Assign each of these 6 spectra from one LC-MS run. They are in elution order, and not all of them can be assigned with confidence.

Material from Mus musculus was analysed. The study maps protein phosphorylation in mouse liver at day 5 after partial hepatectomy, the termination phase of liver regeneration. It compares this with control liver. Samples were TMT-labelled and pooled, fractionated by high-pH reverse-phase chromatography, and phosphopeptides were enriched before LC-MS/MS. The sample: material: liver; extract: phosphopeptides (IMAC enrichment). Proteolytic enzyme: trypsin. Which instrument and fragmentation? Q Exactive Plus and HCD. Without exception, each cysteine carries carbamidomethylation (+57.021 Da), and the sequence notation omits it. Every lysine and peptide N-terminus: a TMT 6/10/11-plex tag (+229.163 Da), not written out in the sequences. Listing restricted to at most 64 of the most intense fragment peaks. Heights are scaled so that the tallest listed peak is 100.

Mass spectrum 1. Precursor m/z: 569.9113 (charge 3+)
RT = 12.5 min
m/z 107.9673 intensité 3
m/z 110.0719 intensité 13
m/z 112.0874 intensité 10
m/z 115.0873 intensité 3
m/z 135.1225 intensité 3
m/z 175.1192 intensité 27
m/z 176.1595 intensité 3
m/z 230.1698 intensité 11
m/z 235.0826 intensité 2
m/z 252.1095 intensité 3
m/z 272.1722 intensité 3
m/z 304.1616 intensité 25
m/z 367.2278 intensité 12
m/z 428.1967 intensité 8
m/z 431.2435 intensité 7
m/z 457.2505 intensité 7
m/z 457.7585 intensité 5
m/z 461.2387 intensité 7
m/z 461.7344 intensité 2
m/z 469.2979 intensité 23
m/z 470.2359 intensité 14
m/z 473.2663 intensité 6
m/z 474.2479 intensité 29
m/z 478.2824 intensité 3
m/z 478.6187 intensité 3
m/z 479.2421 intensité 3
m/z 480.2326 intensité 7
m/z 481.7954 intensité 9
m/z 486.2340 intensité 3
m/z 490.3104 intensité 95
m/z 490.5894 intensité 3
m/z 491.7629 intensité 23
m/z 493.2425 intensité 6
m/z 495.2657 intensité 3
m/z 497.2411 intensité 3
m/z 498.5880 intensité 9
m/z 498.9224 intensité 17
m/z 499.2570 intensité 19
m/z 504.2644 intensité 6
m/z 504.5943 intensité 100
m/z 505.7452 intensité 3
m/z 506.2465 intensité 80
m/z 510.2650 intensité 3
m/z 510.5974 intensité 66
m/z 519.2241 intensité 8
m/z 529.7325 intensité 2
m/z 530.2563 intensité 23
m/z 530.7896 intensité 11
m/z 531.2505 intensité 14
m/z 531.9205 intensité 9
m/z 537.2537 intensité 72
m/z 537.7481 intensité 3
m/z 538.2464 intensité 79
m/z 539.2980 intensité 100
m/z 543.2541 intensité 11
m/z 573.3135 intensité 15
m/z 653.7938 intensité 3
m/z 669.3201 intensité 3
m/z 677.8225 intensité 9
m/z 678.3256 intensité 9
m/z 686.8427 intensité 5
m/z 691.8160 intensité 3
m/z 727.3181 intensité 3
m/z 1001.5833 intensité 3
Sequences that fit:
  HHS(+79.97)PSRS(+79.97)PEER (prob. 95%)
Molecular formula: C61[13C]4H105N22[15N]O27P2 | Theoretical neutral mass: 1706.7130 Da
Fragment matches:
immonium H	110.0719
immonium R-NH3	112.0874
y1	175.1192
cleaved tag	230.1698
y2	304.1616
b1	367.2278
b6-H3PO4++	457.2505
y8-H3PO4++	470.2359
y8++	519.2241
y4	530.2563
precursor-H3PO4+++	537.2537
b3-H3PO4	573.3135
b9-H3PO4++	653.7938

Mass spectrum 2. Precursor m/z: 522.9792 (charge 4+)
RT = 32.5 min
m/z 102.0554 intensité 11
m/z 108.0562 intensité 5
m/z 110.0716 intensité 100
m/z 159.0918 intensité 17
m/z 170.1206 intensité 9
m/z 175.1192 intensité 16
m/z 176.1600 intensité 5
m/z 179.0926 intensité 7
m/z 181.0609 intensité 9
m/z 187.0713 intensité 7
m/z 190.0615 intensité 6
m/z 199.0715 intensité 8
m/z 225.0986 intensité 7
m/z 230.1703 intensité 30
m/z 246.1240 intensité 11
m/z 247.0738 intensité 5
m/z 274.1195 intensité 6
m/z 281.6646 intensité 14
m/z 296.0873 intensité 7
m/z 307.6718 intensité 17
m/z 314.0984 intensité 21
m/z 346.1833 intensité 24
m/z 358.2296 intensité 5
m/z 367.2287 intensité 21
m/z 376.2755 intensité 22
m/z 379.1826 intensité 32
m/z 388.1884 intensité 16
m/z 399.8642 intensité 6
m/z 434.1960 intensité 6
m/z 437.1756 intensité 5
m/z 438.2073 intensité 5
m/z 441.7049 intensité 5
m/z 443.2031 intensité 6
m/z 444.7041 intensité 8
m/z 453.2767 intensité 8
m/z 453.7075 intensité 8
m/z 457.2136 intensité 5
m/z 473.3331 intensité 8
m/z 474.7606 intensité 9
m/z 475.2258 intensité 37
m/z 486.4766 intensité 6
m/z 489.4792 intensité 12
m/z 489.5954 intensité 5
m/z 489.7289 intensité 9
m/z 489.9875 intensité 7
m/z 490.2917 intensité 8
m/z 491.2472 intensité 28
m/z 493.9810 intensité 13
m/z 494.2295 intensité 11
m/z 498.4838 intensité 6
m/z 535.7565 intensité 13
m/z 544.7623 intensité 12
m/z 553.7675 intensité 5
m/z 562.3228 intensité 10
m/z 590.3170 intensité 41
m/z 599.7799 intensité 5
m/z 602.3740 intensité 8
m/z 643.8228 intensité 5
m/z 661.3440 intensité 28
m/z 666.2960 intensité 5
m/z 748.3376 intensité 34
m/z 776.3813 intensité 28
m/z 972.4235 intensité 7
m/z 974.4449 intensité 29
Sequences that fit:
  HS(+79.97)SHDMLSHSWEGNR (prob. 50%)
  HSS(+79.97)HDMLSHSWEGNR (prob. 50%)
Localization is not certain.
Fragment matches, taking the likeliest candidate:
immonium E	102.0554
immonium H	110.0716
immonium W	159.0918
y1	175.1192
cleaved tag	230.1703
y3	346.1833
b1	367.2287
b5-H3PO4++	388.1884
y7-H2O++	434.1960
b5++	437.1756
y7++	443.2031
b6-H3PO4++	453.7075
y4-H2O	457.2136
y4	475.2258
precursor-H3PO4++++	498.4838
b8-H3PO4++	553.7675
y10-H2O++	599.7799
y11++	666.2960
y6	748.3376
y8	972.4235

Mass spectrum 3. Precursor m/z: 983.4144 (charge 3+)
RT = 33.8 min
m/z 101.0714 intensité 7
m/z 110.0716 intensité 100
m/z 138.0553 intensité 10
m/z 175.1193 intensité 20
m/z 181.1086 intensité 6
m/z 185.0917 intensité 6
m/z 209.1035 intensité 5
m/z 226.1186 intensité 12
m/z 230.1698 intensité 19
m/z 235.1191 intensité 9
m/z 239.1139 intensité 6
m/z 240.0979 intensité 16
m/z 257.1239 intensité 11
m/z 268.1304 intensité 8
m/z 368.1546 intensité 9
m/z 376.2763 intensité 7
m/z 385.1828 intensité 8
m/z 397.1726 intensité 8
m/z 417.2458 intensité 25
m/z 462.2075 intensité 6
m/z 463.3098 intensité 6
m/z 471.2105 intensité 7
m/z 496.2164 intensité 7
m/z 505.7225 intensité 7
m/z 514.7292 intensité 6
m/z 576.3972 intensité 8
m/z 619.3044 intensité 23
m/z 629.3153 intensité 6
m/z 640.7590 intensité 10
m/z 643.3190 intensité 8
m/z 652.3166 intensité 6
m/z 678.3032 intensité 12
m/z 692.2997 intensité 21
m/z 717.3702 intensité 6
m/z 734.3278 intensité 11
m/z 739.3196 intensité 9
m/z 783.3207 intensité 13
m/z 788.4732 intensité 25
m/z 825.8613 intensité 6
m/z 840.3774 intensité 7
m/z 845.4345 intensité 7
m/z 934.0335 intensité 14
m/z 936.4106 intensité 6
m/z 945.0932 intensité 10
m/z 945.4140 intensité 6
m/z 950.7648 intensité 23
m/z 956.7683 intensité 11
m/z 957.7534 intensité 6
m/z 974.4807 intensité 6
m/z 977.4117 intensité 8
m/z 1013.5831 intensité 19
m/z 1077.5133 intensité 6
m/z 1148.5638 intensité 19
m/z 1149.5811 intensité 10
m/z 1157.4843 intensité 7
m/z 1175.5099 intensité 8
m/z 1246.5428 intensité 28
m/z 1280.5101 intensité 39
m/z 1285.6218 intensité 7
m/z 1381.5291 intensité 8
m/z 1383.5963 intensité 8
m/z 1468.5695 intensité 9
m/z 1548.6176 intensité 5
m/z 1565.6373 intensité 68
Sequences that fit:
  S(+79.97)SSSVTTSEAHPSTPCSSDDSDLER (prob. 70%)
  SS(+79.97)SSVTTSEAHPSTPCSSDDSDLER (prob. 10%)
  SSS(+79.97)SVTTSEAHPSTPCSSDDSDLER (prob. 10%)
Localization is not certain.
Fragment matches, taking the likeliest candidate:
immonium H	110.0716
y1	175.1193
internal-AH-CO	181.1086
internal-PS	185.0917
internal-AH	209.1035
cleaved tag	230.1698
internal-HP	235.1191
b1	397.1726
y3	417.2458
y5	619.3044
y11++	640.7590
b11-H3PO4++	643.3190
b11++	692.2997
y6	734.3278
b5-H2O	739.3196
y14++	783.3207
b14-H2O++	825.8613
b6-H2O	840.3774
precursor-H3PO4+++	950.7648
precursor-H2O+++	977.4117
b9-H3PO4	1077.5133
b10-H3PO4	1148.5638
b9-H2O	1157.4843
b9	1175.5099
b10	1246.5428
y11	1280.5101
b11-H3PO4	1285.6218
y12	1381.5291
b11	1383.5963
y13	1468.5695
y14-NH3	1548.6176
y14	1565.6373

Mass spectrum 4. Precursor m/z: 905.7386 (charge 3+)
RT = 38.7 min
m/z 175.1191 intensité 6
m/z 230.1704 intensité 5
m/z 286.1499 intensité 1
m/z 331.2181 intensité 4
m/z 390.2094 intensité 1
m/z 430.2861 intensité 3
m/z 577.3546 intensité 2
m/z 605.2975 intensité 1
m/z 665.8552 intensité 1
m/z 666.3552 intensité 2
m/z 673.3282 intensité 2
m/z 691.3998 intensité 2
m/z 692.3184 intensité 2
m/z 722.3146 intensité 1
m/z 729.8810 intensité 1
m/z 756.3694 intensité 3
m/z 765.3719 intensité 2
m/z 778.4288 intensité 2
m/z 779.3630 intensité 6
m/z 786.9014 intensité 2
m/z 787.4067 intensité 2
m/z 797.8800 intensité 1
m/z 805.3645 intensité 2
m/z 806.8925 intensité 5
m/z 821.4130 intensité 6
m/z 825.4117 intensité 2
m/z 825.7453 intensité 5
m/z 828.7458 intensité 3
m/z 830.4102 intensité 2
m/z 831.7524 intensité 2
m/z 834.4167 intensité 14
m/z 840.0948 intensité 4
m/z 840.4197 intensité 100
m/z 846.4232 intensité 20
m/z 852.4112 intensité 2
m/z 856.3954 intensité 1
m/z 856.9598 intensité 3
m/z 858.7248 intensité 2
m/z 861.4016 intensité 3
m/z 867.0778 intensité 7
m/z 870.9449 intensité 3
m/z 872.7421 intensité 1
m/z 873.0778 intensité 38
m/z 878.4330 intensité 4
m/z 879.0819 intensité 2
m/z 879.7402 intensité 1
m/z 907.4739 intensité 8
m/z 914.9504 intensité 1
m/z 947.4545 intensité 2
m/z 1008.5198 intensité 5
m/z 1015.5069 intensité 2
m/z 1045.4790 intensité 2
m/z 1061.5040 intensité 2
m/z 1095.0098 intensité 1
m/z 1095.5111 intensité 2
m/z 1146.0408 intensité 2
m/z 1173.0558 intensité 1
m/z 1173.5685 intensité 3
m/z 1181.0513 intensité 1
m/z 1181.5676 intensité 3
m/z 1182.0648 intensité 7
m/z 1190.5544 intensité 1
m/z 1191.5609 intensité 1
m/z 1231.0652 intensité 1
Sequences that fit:
  TVFNSETPS(+79.97)RQNS(+79.97)VSSNTSQR (prob. 90%)
  TVFNSET(+79.97)PSRQNS(+79.97)VSSNTSQR (prob. 5%)
Localization is not certain.
Molecular formula: C101[13C]4H174N33[15N]O46P2 | Theoretical neutral mass: 2714.1901 Da
Fragment matches, taking the likeliest candidate:
y1	175.1191
cleaved tag	230.1704
y2-NH3	286.1499
b1	331.2181
y3	390.2094
b2	430.2861
b3	577.3546
y5	605.2975
b10-H3PO4++	665.8552
b10-H3PO4++ 13C	666.3552
y12-H3PO4++	673.3282
b4	691.3998
y12++	722.3146
b11-H3PO4++	729.8810
b5	778.4288
y7	779.3630
b12-H3PO4++	786.9014
b12-H3PO4++ 13C	787.4067
y14-H3PO4++	805.3645
y8-NH3	861.4016
precursor-H3PO4+++	873.0778
y8	878.4330
b6	907.4739
y9-H3PO4	947.4545
b7	1008.5198
y10-H3PO4	1061.5040

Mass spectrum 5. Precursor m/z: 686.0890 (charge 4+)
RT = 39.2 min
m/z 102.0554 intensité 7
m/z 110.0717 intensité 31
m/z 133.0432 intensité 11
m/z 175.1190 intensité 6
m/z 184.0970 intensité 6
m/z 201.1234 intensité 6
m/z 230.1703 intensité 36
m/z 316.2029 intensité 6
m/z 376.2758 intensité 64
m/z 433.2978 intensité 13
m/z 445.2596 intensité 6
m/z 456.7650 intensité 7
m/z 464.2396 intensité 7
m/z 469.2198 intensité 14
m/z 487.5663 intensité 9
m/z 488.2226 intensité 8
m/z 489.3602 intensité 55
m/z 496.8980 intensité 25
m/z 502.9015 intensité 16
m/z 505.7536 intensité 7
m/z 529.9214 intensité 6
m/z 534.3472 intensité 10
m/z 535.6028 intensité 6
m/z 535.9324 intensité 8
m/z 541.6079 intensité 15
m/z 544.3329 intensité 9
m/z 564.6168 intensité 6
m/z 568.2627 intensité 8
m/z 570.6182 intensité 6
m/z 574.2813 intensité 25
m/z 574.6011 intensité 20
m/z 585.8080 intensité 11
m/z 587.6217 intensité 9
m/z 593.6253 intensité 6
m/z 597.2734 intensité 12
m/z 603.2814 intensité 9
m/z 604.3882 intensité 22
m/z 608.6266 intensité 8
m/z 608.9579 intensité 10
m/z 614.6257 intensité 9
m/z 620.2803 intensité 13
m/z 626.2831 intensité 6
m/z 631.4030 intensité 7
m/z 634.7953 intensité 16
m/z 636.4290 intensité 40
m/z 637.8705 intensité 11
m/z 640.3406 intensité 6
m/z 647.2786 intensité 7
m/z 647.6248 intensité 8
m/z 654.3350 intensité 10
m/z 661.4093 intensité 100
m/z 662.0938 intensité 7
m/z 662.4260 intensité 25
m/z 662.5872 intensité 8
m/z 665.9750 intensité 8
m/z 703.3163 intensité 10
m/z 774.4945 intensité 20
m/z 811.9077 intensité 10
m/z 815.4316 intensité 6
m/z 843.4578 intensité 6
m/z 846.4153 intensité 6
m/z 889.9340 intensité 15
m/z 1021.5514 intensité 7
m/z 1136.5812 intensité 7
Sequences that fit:
  RRVSS(+79.97)DEEHTVDSCIGDIK (prob. 50%)
  RRVS(+79.97)SDEEHTVDSCIGDIK (prob. 50%)
Localization is not certain.
Fragment matches, taking the likeliest candidate:
immonium E	102.0554
immonium H	110.0717
immonium C(cam)	133.0432
internal-TV	201.1234
cleaved tag	230.1703
y1	376.2758
b6-H3PO4++	456.7650
b9+++	469.2198
y2	489.3602
b10+++	502.9015
b6++	505.7536
b8-H3PO4++	585.8080
b13+++	603.2814
y3	604.3882
b8-NH3++	626.2831
b8++	634.7953
b9-H3PO4++	654.3350
y4	661.4093
y5	774.4945
b12-H3PO4++	811.9077
y7	1021.5514
y8	1136.5812

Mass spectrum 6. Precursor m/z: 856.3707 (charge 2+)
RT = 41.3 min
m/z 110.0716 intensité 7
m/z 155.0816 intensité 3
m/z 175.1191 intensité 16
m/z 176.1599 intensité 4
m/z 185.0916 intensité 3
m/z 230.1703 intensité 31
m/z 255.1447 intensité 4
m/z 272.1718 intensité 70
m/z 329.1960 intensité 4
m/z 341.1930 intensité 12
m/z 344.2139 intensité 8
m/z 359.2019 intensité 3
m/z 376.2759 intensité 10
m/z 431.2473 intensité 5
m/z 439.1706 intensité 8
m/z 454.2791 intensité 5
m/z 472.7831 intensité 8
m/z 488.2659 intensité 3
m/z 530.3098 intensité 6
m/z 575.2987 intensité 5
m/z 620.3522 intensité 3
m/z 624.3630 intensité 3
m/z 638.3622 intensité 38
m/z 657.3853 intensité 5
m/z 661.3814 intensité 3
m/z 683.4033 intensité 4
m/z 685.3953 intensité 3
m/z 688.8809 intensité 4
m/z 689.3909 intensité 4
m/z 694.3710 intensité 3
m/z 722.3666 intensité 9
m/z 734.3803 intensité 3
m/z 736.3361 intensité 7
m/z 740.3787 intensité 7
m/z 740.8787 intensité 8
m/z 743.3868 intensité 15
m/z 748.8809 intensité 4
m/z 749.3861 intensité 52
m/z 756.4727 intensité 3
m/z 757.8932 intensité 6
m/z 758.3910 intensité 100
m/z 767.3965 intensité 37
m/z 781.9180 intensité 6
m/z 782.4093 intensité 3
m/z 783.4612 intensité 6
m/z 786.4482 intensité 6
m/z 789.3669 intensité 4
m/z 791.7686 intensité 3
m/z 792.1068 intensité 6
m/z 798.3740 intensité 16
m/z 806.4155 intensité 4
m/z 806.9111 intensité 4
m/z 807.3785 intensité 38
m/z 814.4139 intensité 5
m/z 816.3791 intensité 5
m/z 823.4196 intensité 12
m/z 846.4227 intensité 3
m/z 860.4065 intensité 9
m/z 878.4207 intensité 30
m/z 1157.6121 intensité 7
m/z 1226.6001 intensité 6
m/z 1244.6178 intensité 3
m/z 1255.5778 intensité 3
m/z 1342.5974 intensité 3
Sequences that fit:
  NSGSFSS(+79.97)PSIS(+79.97)PR (prob. 85%)
  NSGSFS(+79.97)SPSIS(+79.97)PR (prob. 10%)
Localization is not certain.
Molecular formula: C63[13C]4H109N18[15N]O29P2 | Theoretical neutral mass: 1710.7218 Da
Fragment matches, taking the likeliest candidate:
y1	175.1191
cleaved tag	230.1703
y2-NH3	255.1447
y2	272.1718
y3-H3PO4	341.1930
b1	344.2139
b2	431.2473
y3	439.1706
y4-H3PO4	454.2791
b3	488.2659
b4	575.2987
y6-H3PO4	638.3622
a5	694.3710
b5	722.3666
y6	736.3361
precursor-H3PO4++	807.3785
b7-H3PO4	878.4207
b11-H3PO4	1342.5974